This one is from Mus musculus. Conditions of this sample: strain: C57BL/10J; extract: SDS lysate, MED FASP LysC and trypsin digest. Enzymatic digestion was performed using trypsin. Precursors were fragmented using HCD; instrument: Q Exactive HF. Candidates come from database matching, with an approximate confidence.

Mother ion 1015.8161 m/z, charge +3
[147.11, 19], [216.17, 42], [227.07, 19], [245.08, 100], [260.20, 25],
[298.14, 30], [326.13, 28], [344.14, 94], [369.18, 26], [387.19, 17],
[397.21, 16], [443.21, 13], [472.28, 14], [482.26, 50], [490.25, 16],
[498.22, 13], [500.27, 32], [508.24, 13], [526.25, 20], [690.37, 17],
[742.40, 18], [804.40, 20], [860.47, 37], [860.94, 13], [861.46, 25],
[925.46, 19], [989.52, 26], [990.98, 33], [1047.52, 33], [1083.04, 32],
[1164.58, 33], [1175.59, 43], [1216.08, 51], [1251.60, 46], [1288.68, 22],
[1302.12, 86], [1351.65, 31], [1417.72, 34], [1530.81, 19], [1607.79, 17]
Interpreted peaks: 147.11 y_1, 227.07 b_2-H2O, 245.08 b_2, 260.20 y_2, 326.13 b_3-H2O, 344.14 b_3, 443.21 b_4, 526.25 b_5-H2O, 804.40 y_14++, 860.94 y_15++, 925.46 y_16++, 990.98 y_17++, 1047.52 y_18++, 1083.04 y_19++, 1164.58 y_20++, 1216.08 y_21++, 1251.60 y_22++, 1302.12 y_23++, 1351.65 y_24++, 1607.79 y_14
Candidate sequences:
- EDVVTACYALMELGIQECTRCEQSLLK [high]
Mods: none
Chemical formula: C128H213N33O44S4
Precursor mass error: -2.0 ppm
Explained intensity: 59%
Backbone bonds with an ion: 14 of 26
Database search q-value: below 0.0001
Protein's organism: Mus musculus